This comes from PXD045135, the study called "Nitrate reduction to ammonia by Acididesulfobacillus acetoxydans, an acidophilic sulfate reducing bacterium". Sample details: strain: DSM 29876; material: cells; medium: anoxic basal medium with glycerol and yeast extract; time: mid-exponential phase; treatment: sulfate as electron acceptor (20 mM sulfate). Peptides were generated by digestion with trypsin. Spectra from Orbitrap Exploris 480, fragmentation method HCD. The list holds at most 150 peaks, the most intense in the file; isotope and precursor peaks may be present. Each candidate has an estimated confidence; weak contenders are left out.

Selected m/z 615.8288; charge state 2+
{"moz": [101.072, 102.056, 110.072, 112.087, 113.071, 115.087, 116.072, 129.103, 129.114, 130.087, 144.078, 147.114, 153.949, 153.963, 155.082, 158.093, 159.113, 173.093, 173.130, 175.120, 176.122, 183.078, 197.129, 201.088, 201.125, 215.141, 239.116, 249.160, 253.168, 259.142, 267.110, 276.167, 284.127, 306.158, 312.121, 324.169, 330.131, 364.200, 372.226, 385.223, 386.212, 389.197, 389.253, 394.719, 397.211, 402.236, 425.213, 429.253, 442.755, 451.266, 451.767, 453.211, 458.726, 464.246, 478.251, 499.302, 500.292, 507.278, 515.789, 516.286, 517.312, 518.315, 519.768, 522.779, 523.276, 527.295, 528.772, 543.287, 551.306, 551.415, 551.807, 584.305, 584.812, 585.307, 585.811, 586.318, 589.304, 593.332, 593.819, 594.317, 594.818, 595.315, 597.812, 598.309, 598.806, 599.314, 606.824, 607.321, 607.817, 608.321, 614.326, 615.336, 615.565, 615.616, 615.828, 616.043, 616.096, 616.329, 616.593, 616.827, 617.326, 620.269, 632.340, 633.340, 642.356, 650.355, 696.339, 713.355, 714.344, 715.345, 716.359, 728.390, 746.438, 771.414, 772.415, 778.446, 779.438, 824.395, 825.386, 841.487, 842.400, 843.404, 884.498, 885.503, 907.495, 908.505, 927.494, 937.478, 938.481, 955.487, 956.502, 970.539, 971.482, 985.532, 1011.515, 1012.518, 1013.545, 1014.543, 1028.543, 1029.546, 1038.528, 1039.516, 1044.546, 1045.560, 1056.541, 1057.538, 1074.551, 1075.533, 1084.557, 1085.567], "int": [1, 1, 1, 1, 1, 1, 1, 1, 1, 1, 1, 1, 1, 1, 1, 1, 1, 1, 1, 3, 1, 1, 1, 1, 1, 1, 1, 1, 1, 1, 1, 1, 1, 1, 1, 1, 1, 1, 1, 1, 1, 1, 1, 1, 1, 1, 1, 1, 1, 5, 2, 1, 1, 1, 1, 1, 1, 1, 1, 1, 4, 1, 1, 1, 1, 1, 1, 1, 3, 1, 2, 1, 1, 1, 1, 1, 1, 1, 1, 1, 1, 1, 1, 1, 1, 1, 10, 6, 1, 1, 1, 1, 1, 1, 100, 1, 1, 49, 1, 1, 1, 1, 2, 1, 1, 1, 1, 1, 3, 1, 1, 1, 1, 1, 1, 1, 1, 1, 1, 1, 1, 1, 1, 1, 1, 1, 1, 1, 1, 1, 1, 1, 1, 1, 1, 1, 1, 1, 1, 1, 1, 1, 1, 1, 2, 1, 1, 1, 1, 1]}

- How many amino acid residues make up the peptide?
  10 amino acid residues.

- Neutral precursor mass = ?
  1229.643 Da, the result of (m/z minus 1.00728) times 2.

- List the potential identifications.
  - EAELRDQLTR, probability 99%

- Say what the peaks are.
  Imm-Q 101.072 | a1 102.056 | Imm-R-NH3 112.087 | Imm-R 129.114 | y1-NH3 158.093 | a2 173.093 | y1 175.120 | y1 isotope 176.122 | b2-H2O 183.078 | internal LT-H2O 197.129 | b2 201.088 | internal LT 215.141 | y2-NH3 259.142 | y2 276.167 | b3-H2O 312.121 | b3 330.131 | y3-NH3 372.226 | internal LRD 385.223 | y6-NH3^2 386.212 | y3 389.253 | y7-NH3^2 442.755 | y7^2 451.266 | y7^2 isotope 451.767 | b8^2 478.251 | y4-H2O 499.302 | y8-NH3^2 507.278 | y8^2 515.789 | y8^2 isotope 516.286 | y4 517.312 | y4 isotope 518.315 | b9-H2O^2 519.768 | b9^2 528.772 | y9^2 551.306 | y9^2 isotope 551.807 | precursor-H2O^2 606.824 | precursor-H2O^2 isotope 607.321 | precursor-H2O^2 2nd isotope 607.817 | precursor-H2O^2 3rd isotope 608.321 | precursor^2 615.828 | precursor^2 isotope 616.329 | precursor^2 2nd isotope 616.827 | precursor^2 3rd isotope 617.326 | y5 632.340 | y5 isotope 633.340 | b6-H2O 696.339 | b6 714.344 | b6 isotope 715.345 | y6-NH3 771.414 | y6-NH3 isotope 772.415 | b7-H2O 824.395 | b7 842.400 | b7 isotope 843.404 | y7-NH3 884.498 | y7-NH3 isotope 885.503 | a8 927.494 | b8-H2O 937.478 | b8-H2O isotope 938.481 | b8 955.487 | y8-NH3 1013.545 | y8-NH3 isotope 1014.543 | a9 1028.543 | a9 isotope 1029.546 | b9-H2O 1038.528 | b9-NH3 1039.516 | b9 1056.541 | b9 isotope 1057.538

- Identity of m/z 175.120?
  Peak m/z 175.120 -> y1: the last residue (R), charge 1+.

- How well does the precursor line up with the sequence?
  Referenced to the computed m/z of 615.8255, the error is +5.4 ppm.

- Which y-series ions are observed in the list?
  y1, y2, y3, y4, y5, y7, y8 and y9.